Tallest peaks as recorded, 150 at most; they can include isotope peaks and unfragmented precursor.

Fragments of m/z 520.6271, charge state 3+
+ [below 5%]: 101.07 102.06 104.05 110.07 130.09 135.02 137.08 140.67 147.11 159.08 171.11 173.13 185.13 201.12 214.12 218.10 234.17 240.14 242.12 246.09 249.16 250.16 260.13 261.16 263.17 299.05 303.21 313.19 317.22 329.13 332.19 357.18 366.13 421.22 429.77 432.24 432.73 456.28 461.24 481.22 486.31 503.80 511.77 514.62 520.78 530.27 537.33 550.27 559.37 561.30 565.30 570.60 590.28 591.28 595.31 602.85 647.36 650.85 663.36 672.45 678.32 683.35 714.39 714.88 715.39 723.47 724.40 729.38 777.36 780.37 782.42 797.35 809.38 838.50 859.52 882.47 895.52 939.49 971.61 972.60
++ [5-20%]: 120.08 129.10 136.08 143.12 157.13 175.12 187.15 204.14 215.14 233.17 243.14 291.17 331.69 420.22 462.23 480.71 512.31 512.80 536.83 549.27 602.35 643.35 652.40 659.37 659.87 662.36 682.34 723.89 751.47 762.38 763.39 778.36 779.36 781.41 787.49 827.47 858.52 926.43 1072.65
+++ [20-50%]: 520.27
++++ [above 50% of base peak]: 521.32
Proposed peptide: LENMTLADLGKAKR
Probability: 99%
Mods: none
Molecular formula: C66H118N20O21S
Explained intensity: 18%
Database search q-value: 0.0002
Protein match: Chaperonin GroEL (groL, A0A4V0YRB5)
Observed mass: 1558.859 Da
Order taken from the database: G10-A12
Peak annotations: y(1) = 175.12, y(2) = 303.21, y(5) = 559.37, y(6) = 672.45, y(7) = 787.49, y(8) = 858.52, y(8)++ = 429.77, y(9) = 971.61, y(9)++ = 486.31, y(10) = 1072.65, y(10)++ = 536.83, y(11)++ = 602.35, y(12)++ = 659.37, y(13)++ = 723.89, b(2) = 243.14, b(3) = 357.18, y(12)-NH3++ = 650.85, y(13)-H2O++ = 714.88, a(2) = 215.14, precursor-H2O+++ = 514.62, immonium E = 102.06, immonium M = 104.05, y(10)++ iso1 = 537.33, y(11)++ iso1 = 602.85, y(13)++ iso1 = 724.40
Probably co-isolated: RLWPVVSGK, charge 2, m/z 521.32; its peaks: y(1) = 147.11, y(2) = 204.14, y(3) = 291.17, b(3) = 456.28, b(5) = 652.40, b(6) = 751.47, b(7) = 838.50, b(8) = 895.52

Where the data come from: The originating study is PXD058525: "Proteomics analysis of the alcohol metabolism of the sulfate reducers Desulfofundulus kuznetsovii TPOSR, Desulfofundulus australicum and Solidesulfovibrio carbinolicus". Protease: trypsin. The measurements used Orbitrap Exploris 480 as the mass spectrometer and HCD for fragmentation.